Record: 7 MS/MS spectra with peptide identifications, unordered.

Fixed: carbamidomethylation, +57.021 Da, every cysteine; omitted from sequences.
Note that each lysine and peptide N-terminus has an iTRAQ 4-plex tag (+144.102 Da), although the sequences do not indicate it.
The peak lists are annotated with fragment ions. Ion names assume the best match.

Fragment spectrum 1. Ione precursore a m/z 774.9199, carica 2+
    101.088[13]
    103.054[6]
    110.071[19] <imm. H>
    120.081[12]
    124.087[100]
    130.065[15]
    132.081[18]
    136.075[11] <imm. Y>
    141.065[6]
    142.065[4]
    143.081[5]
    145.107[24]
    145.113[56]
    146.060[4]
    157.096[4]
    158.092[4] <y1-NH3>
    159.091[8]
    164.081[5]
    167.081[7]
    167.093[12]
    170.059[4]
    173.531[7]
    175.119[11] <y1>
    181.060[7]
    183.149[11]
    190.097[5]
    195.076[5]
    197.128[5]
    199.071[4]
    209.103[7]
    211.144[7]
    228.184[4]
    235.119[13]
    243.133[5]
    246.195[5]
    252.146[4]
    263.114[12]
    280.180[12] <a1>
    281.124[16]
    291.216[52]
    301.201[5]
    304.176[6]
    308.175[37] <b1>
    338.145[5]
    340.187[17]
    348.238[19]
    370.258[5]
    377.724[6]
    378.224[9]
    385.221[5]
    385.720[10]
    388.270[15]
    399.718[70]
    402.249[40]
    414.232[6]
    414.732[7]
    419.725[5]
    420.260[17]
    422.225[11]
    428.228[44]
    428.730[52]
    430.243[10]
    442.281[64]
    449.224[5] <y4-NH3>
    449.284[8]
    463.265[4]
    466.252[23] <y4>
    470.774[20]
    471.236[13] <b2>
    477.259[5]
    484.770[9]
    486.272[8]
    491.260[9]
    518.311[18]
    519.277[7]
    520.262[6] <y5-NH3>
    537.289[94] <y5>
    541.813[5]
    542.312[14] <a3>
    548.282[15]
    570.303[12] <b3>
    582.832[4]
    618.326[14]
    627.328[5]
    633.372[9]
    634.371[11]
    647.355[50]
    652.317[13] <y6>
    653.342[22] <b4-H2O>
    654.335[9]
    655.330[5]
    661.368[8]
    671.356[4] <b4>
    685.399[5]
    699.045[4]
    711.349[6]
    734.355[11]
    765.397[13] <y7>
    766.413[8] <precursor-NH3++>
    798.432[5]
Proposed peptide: YYVTIIDAPGHR (confidence 99%)
Share of listed intensity explained: 22% | Neutral mass: 1547.825 Da

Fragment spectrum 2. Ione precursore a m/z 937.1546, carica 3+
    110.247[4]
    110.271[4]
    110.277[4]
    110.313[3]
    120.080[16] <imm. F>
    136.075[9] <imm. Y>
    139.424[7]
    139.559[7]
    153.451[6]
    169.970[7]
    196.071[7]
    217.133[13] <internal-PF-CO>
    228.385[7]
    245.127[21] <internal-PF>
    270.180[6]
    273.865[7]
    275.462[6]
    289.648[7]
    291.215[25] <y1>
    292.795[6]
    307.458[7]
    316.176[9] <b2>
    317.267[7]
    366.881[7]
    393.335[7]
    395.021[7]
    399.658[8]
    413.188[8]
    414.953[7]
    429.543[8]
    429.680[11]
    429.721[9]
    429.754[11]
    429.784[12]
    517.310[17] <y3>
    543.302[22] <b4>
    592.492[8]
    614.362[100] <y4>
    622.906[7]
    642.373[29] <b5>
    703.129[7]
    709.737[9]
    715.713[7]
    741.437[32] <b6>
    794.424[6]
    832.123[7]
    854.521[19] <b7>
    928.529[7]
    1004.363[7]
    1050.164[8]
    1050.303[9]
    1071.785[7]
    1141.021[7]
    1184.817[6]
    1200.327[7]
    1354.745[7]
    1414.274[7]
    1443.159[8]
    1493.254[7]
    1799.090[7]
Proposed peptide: GNVQVVIPFLTESYSSSQDPPEK (confidence 90%)
Share of listed intensity explained: 48% | Organism: Homo sapiens | Neutral mass: 2808.442 Da

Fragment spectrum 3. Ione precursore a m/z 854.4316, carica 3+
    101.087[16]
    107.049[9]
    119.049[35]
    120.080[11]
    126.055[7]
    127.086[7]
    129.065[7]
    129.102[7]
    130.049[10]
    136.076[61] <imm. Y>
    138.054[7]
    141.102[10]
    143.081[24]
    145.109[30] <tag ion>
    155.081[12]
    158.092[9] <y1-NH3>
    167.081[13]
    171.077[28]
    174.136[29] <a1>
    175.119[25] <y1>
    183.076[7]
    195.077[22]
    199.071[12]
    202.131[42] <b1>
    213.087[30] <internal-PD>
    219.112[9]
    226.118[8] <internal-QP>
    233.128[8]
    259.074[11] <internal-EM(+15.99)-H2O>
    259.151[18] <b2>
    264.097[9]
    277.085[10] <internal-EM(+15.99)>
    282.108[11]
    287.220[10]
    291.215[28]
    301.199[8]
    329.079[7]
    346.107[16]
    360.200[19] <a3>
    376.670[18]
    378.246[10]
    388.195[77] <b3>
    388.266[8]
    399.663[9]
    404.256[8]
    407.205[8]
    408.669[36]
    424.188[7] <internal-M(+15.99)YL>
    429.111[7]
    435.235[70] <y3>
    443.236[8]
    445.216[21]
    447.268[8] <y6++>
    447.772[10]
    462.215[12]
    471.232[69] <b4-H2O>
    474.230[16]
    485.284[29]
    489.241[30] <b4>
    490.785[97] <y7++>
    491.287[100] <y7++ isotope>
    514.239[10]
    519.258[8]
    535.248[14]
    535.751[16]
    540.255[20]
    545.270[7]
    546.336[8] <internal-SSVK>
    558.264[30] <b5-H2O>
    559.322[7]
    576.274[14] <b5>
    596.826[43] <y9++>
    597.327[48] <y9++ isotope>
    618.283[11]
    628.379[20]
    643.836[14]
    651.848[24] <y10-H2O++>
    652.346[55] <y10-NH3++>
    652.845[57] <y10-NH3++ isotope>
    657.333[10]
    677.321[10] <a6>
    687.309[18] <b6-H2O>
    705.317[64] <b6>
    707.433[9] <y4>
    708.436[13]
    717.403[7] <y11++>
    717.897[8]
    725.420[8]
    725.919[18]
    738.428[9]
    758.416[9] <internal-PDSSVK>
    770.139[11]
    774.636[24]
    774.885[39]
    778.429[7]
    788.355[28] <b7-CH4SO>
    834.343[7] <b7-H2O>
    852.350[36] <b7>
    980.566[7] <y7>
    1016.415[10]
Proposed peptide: GGETSEM(+15.99)YLIQPDSSVKPYR (confidence 99%)
Share of listed intensity explained: 60% | Organism: Homo sapiens | Neutral mass: 2560.273 Da

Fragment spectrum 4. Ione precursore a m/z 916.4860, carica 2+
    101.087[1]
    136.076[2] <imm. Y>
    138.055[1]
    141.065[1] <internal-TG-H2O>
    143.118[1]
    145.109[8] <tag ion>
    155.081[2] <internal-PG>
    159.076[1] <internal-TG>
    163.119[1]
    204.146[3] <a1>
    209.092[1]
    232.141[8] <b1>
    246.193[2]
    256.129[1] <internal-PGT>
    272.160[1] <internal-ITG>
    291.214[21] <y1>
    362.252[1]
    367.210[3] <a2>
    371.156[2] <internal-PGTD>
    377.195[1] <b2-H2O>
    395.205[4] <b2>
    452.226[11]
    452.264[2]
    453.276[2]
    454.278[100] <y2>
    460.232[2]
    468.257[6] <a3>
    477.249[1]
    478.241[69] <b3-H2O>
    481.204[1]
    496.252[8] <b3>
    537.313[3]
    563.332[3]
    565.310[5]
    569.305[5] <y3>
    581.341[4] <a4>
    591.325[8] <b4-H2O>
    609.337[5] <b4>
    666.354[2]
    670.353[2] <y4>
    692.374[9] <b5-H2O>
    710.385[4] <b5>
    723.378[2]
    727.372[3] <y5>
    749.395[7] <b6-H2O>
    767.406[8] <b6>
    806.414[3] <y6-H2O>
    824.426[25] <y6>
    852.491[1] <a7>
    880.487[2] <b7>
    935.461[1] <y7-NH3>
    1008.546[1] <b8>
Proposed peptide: SYTITGLQPGTDYK (confidence 99%)
Share of listed intensity explained: 89% | Organism: Homo sapiens | Neutral mass: 1830.957 Da

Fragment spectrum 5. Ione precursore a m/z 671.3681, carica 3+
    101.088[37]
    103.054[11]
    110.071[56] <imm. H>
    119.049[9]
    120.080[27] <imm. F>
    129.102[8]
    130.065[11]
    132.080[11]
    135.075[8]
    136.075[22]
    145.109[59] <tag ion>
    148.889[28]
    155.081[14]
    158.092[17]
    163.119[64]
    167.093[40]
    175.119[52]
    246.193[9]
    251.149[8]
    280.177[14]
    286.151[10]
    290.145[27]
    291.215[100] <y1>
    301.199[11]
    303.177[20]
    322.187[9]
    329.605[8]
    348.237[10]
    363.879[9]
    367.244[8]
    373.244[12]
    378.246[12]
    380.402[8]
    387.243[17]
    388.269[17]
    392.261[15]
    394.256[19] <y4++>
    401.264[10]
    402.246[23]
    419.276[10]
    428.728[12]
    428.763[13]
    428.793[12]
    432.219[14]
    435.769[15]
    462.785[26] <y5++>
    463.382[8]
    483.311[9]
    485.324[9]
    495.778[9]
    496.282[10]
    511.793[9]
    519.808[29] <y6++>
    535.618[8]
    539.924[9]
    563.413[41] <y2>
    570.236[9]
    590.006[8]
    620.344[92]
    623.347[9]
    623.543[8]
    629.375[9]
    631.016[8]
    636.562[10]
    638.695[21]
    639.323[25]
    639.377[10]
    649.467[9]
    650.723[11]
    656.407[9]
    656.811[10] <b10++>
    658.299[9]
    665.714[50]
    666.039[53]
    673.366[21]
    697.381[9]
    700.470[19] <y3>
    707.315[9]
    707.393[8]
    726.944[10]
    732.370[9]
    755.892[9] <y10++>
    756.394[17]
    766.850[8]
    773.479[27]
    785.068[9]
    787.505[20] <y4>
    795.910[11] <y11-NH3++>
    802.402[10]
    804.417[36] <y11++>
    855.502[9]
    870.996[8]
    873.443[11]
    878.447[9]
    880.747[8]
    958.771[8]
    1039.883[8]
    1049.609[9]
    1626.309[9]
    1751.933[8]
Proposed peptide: IFPGNWDNHSHKK (confidence 99%)
Share of listed intensity explained: 26% | Organism: Homo sapiens | Neutral mass: 2011.082 Da

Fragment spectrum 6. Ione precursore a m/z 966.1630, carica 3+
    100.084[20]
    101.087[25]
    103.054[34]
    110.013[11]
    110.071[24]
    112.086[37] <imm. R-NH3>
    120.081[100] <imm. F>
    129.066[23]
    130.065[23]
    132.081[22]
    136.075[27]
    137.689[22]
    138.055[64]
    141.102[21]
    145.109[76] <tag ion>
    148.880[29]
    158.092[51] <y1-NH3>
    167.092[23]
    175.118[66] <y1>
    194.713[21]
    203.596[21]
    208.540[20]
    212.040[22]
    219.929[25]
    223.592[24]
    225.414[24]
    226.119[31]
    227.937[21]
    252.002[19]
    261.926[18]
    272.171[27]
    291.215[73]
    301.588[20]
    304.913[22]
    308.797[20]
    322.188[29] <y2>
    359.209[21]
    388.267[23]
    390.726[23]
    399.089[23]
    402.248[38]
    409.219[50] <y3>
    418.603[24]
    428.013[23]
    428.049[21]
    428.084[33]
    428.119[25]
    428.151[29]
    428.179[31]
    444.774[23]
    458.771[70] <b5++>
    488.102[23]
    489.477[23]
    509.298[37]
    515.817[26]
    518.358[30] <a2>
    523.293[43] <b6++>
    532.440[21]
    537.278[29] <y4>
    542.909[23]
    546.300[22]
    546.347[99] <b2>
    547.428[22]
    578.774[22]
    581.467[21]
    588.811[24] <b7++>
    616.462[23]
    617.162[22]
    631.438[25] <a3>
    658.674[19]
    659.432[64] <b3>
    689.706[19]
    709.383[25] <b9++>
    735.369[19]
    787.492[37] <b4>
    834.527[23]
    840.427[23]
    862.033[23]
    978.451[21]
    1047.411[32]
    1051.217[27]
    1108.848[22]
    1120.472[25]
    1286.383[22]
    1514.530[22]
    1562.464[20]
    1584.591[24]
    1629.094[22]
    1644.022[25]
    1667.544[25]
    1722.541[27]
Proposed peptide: EKLQEEMLQREEAENTLQSFR (confidence 98%)
Share of listed intensity explained: 32% | Organism: Homo sapiens | Neutral mass: 2895.467 Da

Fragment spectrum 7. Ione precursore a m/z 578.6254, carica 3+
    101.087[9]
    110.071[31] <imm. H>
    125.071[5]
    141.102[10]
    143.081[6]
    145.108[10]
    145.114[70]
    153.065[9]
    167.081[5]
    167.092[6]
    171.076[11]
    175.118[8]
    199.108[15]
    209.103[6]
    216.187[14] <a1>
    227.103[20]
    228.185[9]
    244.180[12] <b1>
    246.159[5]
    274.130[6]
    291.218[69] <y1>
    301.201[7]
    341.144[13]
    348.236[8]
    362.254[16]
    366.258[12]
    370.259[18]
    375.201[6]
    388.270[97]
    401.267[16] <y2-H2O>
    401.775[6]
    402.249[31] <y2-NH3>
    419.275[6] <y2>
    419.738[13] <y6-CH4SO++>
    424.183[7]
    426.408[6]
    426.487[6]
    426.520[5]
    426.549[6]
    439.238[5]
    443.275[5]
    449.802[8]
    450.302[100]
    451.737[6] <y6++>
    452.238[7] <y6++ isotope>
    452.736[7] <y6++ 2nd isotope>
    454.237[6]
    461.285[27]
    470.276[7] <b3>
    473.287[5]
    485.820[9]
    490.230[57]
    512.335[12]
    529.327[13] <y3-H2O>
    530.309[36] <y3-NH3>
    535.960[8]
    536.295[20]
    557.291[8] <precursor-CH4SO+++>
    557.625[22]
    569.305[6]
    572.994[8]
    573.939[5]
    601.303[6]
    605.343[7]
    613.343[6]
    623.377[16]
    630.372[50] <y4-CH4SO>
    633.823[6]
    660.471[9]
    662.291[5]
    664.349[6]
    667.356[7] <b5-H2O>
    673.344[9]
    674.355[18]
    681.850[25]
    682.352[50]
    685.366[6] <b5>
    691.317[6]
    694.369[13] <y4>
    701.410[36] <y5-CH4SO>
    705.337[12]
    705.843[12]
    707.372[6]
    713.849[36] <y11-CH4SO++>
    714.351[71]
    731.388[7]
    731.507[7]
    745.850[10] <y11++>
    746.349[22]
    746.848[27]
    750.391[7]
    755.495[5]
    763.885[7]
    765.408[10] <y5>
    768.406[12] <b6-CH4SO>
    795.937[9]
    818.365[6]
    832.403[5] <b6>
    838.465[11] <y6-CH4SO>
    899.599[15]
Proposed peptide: VPENTM(+15.99)HAM(+15.99)QQK (confidence 99%)
Share of listed intensity explained: 30% | Organism: Homo sapiens | Neutral mass: 1732.854 Da

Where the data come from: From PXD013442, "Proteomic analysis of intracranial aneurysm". Source organism: Homo sapiens. Peptides were produced with trypsin as the protease. Spectra from LTQ Orbitrap, fragmentation method HCD.